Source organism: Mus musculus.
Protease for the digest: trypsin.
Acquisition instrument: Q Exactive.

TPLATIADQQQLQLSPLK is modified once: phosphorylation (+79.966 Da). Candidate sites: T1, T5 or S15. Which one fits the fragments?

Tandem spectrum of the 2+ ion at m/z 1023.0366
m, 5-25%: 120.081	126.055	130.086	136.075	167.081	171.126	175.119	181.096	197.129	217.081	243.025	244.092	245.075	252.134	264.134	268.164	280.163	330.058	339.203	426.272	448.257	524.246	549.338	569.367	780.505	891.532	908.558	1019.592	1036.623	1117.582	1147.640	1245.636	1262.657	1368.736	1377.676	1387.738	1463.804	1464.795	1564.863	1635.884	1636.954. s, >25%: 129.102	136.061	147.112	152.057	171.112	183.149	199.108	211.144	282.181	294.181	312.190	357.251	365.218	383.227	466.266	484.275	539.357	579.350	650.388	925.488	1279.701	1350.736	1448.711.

S15 carries the modification: TPLATIADQQQLQLS[Phospho]PLK. Judged by b5+ at 484.275, y4+ at 524.246 and y12+ at 1448.711, the fit is to S15 and not to T5. It is S15, and not T1, that fits b2+ at 199.108, b3+ at 312.190 and b4+ at 383.227.

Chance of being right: 99%
Peak identities: 129.102 y1-H2O+ | 130.086 y1-NH3+ | 147.112 y1+ | 171.112 a2+ | 181.096 b2-H2O+ | 183.149 internal PL-CO | 199.108 b2+ | 211.144 internal PL | 244.092 internal DQ | 282.181 internal PLA | 294.181 b3-H2O+ | 312.190 b3+ | 357.251 y3+ | 365.218 b4-H2O+ | 383.227 b4+ | 426.272 y4-H3PO4+ | 466.266 b5-H2O+ | 484.275 b5+ | 524.246 y4+ | 539.357 y5-H3PO4+ | 579.350 b6-H2O+ | 650.388 b7-H2O+ | 908.558 y8-H3PO4+ | 1262.657 y10+ | 1279.701 y11-H3PO4+ | 1350.736 y12-H3PO4+ | 1377.676 y11+ | 1448.711 y12+ | 1463.804 y13-H3PO4+ | 1464.795 y13-H3PO4+ iso1 | 1564.863 y14-H3PO4+